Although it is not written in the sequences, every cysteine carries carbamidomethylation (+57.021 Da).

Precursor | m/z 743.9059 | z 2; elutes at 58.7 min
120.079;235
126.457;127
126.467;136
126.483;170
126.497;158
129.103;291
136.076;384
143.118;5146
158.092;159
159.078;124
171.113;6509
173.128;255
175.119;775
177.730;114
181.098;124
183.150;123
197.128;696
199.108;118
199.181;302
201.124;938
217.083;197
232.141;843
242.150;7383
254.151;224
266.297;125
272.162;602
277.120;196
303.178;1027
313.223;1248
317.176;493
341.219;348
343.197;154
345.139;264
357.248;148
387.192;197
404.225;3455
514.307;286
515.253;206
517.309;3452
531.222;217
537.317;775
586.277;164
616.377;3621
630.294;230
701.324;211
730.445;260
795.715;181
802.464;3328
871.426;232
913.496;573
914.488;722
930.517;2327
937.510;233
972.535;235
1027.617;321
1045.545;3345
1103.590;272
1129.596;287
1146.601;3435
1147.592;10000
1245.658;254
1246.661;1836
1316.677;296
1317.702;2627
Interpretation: AVAVTDQWVITAGR - 0.99
Chemical formula: C66H107N19O20 | Precursor mass error: +2.2 ppm | Bond coverage: 12 of 13 | Order not fixed by the main ion series: A1-V2
What each peak is: 242.150 is b3; 171.113 is b2; 143.118 is a2; 616.377 is y6; 404.225 is y4; 517.309 is y5; 1146.601 is y10; 1045.545 is y9; 802.464 is y7; 930.517 is y8; 313.223 is a4; 303.178 is y3; 201.124 is int. VT; 232.141 is y2; 175.119 is y1; 272.162 is int. AVT; 913.496 is y8-NH3; 341.219 is b4; 345.139 is int. TDQ; 173.128 is int. VT-CO; 1245.658 is y11; 871.426 is b8; 254.151 is int. AVT-H2O; 531.222 is int. TDQW; 217.083 is int. TD; 158.092 is y1-NH3; 343.197 is int. ITAG

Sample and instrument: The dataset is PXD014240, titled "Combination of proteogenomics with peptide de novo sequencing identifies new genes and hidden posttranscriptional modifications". Sampled organism(s): Sordaria macrospora. Recorded for this sample: strain: R19027 (wild type); genotype: wild type; genome: PRJNA391581; material: mycelium; time: 7 days; medium: BMM liquid medium; method: trypsin digestion, pH 8. Digestion protease: trypsin.